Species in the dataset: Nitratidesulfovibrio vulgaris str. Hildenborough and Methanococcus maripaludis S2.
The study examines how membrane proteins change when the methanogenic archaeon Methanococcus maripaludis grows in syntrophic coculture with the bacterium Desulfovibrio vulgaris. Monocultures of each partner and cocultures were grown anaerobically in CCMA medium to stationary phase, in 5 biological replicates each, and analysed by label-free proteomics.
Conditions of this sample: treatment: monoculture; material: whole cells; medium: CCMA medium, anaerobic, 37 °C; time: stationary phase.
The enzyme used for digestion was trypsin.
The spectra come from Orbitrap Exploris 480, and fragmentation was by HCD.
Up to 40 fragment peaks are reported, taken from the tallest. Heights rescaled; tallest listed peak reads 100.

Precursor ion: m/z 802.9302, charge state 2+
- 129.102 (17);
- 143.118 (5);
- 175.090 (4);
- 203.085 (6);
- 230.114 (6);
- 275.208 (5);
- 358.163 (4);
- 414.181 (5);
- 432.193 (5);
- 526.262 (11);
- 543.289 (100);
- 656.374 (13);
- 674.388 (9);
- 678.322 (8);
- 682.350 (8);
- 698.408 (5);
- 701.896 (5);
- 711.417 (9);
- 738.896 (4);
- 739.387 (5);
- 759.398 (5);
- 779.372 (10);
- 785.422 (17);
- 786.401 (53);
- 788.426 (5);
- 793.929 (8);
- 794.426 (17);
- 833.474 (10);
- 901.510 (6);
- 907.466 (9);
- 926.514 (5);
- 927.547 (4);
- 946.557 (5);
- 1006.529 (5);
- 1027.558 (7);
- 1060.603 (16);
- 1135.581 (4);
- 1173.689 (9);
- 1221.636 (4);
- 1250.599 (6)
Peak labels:
678.322	y5
682.350	y11++
698.408	b6
738.896	y12++
779.372	y6
793.929	parent-H2O++
794.426	parent-NH3++
907.466	y7
927.547	b8
1006.529	y8
1135.581	y9
1250.599	y10
Match: KIIDEVKTPQDRY
Reliability: 45%
Alternatives: KLIDEVKTPQDRY, probability 45%
Measured neutral mass: 1603.846 Da